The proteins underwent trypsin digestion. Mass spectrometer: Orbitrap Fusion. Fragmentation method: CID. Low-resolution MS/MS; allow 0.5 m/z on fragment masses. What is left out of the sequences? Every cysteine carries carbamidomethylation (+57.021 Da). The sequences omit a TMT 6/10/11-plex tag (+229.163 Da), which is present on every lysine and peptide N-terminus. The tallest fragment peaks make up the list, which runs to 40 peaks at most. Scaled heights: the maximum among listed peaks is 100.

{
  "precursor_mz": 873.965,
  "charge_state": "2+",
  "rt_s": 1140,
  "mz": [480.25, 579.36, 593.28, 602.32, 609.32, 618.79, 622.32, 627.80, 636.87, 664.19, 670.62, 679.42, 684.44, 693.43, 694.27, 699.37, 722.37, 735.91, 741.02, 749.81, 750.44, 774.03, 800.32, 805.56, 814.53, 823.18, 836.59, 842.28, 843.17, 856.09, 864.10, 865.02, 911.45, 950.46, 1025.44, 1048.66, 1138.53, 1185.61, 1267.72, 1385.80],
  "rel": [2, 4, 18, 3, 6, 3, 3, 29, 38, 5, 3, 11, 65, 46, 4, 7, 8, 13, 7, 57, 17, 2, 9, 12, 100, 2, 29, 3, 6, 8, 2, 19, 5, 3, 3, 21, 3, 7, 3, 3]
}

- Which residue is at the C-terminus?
  T, that is, threonine.

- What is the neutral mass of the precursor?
  (m/z − 1.00728) × 2 = 1745.915 Da.

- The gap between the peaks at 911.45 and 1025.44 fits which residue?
  Taking the difference yields 113.99, in agreement with asparagine (N), residue mass 114.04.

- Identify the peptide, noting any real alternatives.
  HLEINPDHSIIET
Match confidence: very high, 99%

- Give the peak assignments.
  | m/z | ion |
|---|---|
| 480.25 | b2 |
| 593.28 | b8++ |
| 609.32 | b3 |
| 627.80 | b9-H2O++ |
| 636.87 | b9++ |
| 684.44 | b10-H2O++ |
| 693.43 | b10++ |
| 699.37 | y6 |
| 722.37 | b4 |
| 749.81 | b11++ |
| 805.56 | b12-H2O++ |
| 814.53 | y7 |
| 836.59 | b5 |
| 865.02 | p-H2O++ |
| 911.45 | y8 |
| 1025.44 | y9 |
| 1048.66 | b7 |
| 1138.53 | y10 |
| 1185.61 | b8 |
| 1267.72 | y11 |
| 1385.80 | b10 |

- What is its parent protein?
  Heat shock protein HSP 90-alpha (HSP90AA1, P07900), residues 633 to 645.

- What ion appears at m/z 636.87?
  m/z 636.87 corresponds to b9++, i.e. the first 9 residues (HLEINPDHS), charge 2+.

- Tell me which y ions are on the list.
  y6, y7, y8, y9, y10 and y11.